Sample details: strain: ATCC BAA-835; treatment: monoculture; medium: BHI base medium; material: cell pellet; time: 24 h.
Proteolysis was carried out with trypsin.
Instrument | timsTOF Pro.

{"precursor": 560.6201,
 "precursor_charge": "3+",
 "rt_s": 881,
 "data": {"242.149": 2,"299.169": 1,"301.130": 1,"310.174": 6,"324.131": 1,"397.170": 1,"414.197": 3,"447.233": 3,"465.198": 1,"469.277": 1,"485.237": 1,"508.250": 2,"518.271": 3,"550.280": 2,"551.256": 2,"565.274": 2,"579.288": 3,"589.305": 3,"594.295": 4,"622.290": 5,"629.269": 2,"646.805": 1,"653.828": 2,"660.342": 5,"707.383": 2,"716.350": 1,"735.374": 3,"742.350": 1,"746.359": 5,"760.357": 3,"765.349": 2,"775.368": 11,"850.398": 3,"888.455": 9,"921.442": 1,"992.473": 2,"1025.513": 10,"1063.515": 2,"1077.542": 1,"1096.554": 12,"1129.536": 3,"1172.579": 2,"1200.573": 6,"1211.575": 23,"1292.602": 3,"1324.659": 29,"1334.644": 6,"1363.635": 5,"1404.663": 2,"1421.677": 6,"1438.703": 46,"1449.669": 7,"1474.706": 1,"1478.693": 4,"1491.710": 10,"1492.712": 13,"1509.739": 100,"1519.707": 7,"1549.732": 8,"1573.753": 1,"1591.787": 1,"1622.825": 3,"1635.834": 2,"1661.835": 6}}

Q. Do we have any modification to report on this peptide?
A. Negative.

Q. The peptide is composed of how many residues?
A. 16 residues long.

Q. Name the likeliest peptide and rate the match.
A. GLANLDAHLDAAAHYK (prob. 99%)

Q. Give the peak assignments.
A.
310.174,y2
447.233,y3
518.271,y4
589.305,y5
660.342,y6
775.368,y7
888.455,y8
1025.513,y9
1096.554,y10
1211.575,y11
1324.659,y12
1438.703,y13
1509.739,y14
1622.825,y15
242.149,b3
469.277,b5
653.828,y12-H2O 2+
1421.677,y13-NH3
1492.712,y14-NH3
299.169,internal-LAN
301.130,internal-HY
324.131,internal-DAH
414.197,internal-ANLD

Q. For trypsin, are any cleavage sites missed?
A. No missed cleavages.

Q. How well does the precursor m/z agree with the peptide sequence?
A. From the calculated m/z, 560.6215, an error of -2.5 ppm follows.